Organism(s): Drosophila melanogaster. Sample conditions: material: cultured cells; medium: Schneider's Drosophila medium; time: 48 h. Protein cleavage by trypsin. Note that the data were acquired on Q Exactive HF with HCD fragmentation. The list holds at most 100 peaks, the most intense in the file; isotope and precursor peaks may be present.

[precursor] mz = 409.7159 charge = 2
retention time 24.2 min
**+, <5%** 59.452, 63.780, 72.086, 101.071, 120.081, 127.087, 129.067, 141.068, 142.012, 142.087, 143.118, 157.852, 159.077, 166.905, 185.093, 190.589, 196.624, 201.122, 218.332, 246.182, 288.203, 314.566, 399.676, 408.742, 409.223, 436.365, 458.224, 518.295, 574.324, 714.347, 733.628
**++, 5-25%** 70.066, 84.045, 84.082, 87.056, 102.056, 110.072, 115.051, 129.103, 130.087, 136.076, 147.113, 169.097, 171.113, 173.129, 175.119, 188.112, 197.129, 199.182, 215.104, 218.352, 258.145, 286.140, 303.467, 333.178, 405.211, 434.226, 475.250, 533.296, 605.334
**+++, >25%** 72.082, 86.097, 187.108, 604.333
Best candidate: DVAVTGEK
Confidence: 99%
Modifications: none
Formula: C34H59N9O14
Explained intensity: 61%
Bonds covered: 5 of 7
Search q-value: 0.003
From protein: Large ribosomal subunit protein P1 (RpLP1, P08570)
Residues: 20-27
Taxon: Drosophila melanogaster
Measured neutral mass: 817.417 Da
Peptide ends: one end was not made by the enzyme
Residues the ladder does not order: D1-V2, G6-E7
Marked peaks: [(147.113, "y1 +K"), (333.178, "y3 +GE"), (434.226, "y4 +T"), (533.296, "y5 +V"), (604.333, "y6 +A"), (215.104, "b2 +DV"), (286.140, "b3 +A"), (129.103, "y1-H2O"), (130.087, "y1-NH3"), (187.108, "a2"), (258.145, "a3"), (141.068, "int TG-H2O"), (143.118, "int VA-CO"), (159.077, "int TG"), (171.113, "int VA"), (173.129, "int VT-CO"), (201.122, "int VT"), (72.082, "immonium V"), (84.045, "immonium E-H2O"), (84.082, "immonium K-NH3"), (102.056, "immonium E"), (188.112, "a2 isotope"), (605.334, "y6 isotope")]